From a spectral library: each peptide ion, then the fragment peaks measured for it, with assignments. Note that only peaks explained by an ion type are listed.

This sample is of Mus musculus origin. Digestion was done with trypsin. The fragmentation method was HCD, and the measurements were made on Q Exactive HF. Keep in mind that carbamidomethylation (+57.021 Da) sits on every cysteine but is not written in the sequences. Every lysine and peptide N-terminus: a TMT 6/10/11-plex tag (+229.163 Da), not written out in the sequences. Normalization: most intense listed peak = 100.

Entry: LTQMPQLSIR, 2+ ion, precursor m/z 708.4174
158.092	13	y(1)-17
173.128	12	int. LS-28
175.119	48	y(1)
198.124	7	int. PQ-28
201.123	6	int. LS
226.119	49	int. PQ
230.114	10	int. TQ
230.170	100	whole tag
271.176	7	y(2)-17
315.259	27	a(1)
339.202	18	int. PQL
343.253	24	b(1)
358.208	6	y(3)-17
375.234	10	y(3)
426.235	6	int. PQLS
444.302	13	b(2)
544.365	9	a(3)
554.351	6	b(3)-18
572.360	57	b(3)
675.407	15	a(4)
696.403	9	y(6)-17
703.401	49	b(4)
713.430	27	y(6)
844.470	7	y(7)
928.513	13	b(6)
972.527	9	y(8)
1073.576	27	y(9)
Est. probability: 0.99